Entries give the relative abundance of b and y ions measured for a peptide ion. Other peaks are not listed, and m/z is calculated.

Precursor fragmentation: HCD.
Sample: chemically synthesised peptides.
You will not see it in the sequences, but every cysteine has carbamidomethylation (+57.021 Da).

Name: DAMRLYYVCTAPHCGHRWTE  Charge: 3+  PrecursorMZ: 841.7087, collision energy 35
148.060 18 y1
187.071 12 b2
249.108 9 y2
375.684 11 b6^2+
457.215 19 b7^2+
473.203 8 y7^2+
474.213 14 b4
506.750 14 b8^2+
541.733 67 y8^2+
587.297 13 b5
590.259 87 y9^2+
591.289 21 y4
728.347 21 y5
750.360 75 b6
785.369 58 y6
913.424 100 b7
945.400 100 y7
1012.492 63 b8
1082.458 44 y8
1172.523 15 b9
1179.511 94 y9
1250.548 13 y10
1273.570 13 b10
1344.608 29 b11
1351.596 8 y11

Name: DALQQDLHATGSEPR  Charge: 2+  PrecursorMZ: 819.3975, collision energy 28
175.119 9 y1
187.071 21 b2
272.172 100 y2
300.155 28 b3
401.214 9 y3
427.709 2 y8^2+
428.214 13 b4
488.246 4 y4
541.765 5 y10^2+
545.268 30 y5
556.273 3 b5
605.794 12 y11^2+
646.315 50 y6
669.823 32 y12^2+
671.299 20 b6
717.353 88 y7
726.365 41 y13^2+
761.884 29 y14^2+
784.384 11 b7
854.411 91 y8
921.442 32 b8
967.496 46 y9
992.480 26 b9
1082.522 58 y10
1093.527 12 b10
1150.549 4 b11
1210.581 52 y11
1338.640 24 y12
1366.623 24 b13

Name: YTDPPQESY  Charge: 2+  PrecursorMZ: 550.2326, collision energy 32
182.081 100 y1
265.118 5 b2
269.113 30 y2
380.145 10 b3
477.198 10 b4
702.309 19 b6
720.320 6 y6
831.352 12 b7

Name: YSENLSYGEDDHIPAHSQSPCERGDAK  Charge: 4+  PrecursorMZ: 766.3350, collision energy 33
147.113 18 y1
218.150 29 y2
251.103 37 b2
380.145 8 b3
466.716 8 y8^2+
494.188 12 b4
607.272 9 b5
617.778 15 y11^2+
639.275 13 b17^3+
686.307 38 y12^2+
735.991 22 y20^3+
770.352 100 y14^2+
790.345 26 y21^3+
819.356 26 y22^3+
826.894 22 y15^2+
835.373 11 y7
895.424 30 y16^2+
932.425 40 y8
952.937 15 y17^2+
1010.451 8 y18^2+
1019.457 33 y9
1103.483 34 y20^2+
1147.516 16 y10
1185.014 18 y21^2+
1228.530 31 y22^2+
1234.548 36 y11
1539.697 59 y14

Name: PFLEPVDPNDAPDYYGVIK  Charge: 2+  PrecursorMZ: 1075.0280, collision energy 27
147.113 3 y1
245.128 49 b2
260.197 7 y2
358.213 43 b3
416.287 8 y4
487.255 100 b4
579.350 6 y5
584.308 7 b5
683.376 10 b6
742.413 11 y6
798.403 42 b7
831.904 31 y15^2+
896.425 8 y16^2+
954.493 22 y8
1025.530 25 y9
1140.557 6 y10
1195.563 6 b11
1351.653 71 y12
1466.680 16 y13
1662.801 47 y15

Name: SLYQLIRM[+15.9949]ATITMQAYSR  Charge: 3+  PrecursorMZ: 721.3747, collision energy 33
175.119 26 y1
201.123 39 b2
262.151 6 y2
364.187 14 b3
425.214 18 y3
437.761 6 b7^2+
492.245 5 b4
496.251 37 y4
511.279 21 b8^2+
597.321 12 b10^2+
605.329 12 b5
624.310 61 y5
704.387 6 b12^2+
722.855 12 y12^2+
755.350 51 y6
779.397 22 y13^2+
835.939 17 y14^2+
856.398 100 y7
874.515 5 b7
899.969 28 y15^2+
969.482 39 y8
981.500 30 y16^2+
1070.530 12 y9
1092.587 15 b9
1193.635 15 b10
1306.719 5 b11

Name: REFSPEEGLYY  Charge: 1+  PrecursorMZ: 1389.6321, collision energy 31
286.151 20 b2
345.145 4 y2
433.219 13 b3
520.251 29 b4
617.304 3 b5
644.293 2 y5
746.347 63 b6
870.388 16 y7
875.389 100 b7
932.411 9 b8
957.420 2 y8
1045.495 9 b9
1208.558 28 b10

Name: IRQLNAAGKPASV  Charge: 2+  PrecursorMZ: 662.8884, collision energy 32
205.118 9 y2
373.208 65 y4
501.303 4 y5
525.314 18 b10^2+
558.325 3 y6
560.833 15 b11^2+
604.349 10 b12^2+
625.378 7 b5
696.415 11 b6
767.452 23 b7
824.474 19 b8
952.569 100 b9

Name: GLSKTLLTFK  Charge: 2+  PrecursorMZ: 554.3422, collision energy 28
147.113 38 y1
171.113 31 b2
258.145 10 b3
294.181 37 y2
311.202 1 y5^2+
386.240 6 b4
395.229 31 y3
407.755 2 b8^2+
425.773 17 y7^2+
469.289 100 y8^2+
487.287 8 b5
508.313 19 y4
525.832 14 y9^2+
600.372 10 b6
621.397 23 y5
713.456 17 b7
722.445 89 y6
814.503 18 b8
850.540 24 y7
937.572 68 y8
961.572 10 b9

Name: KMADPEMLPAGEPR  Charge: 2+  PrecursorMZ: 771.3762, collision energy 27
175.119 5 y1
260.143 4 b2
272.172 25 y2
331.180 5 b3
446.207 55 b4
626.326 24 y6
672.302 5 b6
739.410 13 y7
803.343 3 b7
870.450 8 y8
916.427 12 b8
1096.546 100 y10
1211.573 7 y11
1270.581 10 b12
1282.610 16 y12
1413.650 10 y13

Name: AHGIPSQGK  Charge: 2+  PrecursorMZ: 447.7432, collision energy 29
147.113 17 y1
204.134 16 y2
209.103 78 b2
266.125 39 b3
379.209 19 b4
412.225 46 y8^2+
419.225 5 y4
516.278 100 y5
629.362 6 y6
686.383 61 y7